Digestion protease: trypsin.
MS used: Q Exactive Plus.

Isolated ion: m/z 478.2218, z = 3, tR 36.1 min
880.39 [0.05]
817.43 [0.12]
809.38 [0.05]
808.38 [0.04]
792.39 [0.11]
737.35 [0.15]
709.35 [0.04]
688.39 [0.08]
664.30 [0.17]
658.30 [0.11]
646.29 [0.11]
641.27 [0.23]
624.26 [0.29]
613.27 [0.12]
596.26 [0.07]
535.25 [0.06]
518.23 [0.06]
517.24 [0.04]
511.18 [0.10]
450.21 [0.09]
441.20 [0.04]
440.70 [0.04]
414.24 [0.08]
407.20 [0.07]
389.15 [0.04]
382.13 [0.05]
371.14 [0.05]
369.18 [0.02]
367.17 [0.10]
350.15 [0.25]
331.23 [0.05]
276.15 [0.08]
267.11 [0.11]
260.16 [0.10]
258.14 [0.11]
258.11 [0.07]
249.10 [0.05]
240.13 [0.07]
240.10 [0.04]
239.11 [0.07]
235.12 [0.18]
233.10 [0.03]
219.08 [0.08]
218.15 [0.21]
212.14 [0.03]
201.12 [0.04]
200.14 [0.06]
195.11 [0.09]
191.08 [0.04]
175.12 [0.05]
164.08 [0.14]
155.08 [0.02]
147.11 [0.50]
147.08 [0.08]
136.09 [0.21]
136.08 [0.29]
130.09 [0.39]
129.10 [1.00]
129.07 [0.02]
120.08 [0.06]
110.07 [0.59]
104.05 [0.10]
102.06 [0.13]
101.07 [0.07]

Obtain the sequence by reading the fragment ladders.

The 3+ precursor at m/z 478.2218 corresponds to a neutral mass of 1431.644 Da.

Start at 19.018 (water plus a proton) and follow the y series from the C-terminus:
y1 147.11: +128.09 = K
y2 276.15: +129.04 = E
y3 407.20: +131.05 = M
y4 535.25: +128.05 = Q
y5 664.30: +129.05 = E
y6 792.39: +128.09 = K
The gap from the last y ion to the whole peptide (MH+) is 640.26, which corresponds to an unassigned stretch

In the b series, reading runs from the N-terminus and begins at a proton (1.007):
b1 164.08: +163.07 = a gap consistent with Y
b2 235.12: +71.04 = A
b3 350.15: +115.03 = D
b5 641.27: +291.12 = maybe Q + Y; order not shown

Partial sequence: [163.07 Da]AD[291.12 Da]KEQMEK.

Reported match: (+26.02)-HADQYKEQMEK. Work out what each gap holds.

(+26.02)-H accounts for the 163.07 gap (calc. 163.075).
QY accounts for the 291.12 gap (calc. 291.122).
Total: 1431.645 Da calculated, 1431.644 Da from the precursor.

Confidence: 0.85
Fragment matches:
147.11 → y(1)
276.15 → y(2)
407.20 → y(3)
535.25 → y(4)
664.30 → y(5)
792.39 → y(6)
164.08 → b(1)
235.12 → b(2)
350.15 → b(3)
641.27 → b(5)
129.10 → y(1)-18
130.09 → y(1)-17
258.14 → y(2)-18
517.24 → y(4)-18
646.29 → y(5)-18
880.39 → b(7)-18
440.70 → b(7)-18^2
441.20 → b(7)-17^2
136.09 → a(1)
613.27 → a(5)
240.10 → int EQ-18
258.11 → int EQ
371.14 → int EQM-18
389.15 → int EQM
101.07 → imm Q
102.06 → imm E
104.05 → imm M
110.07 → imm H
136.08 → imm Y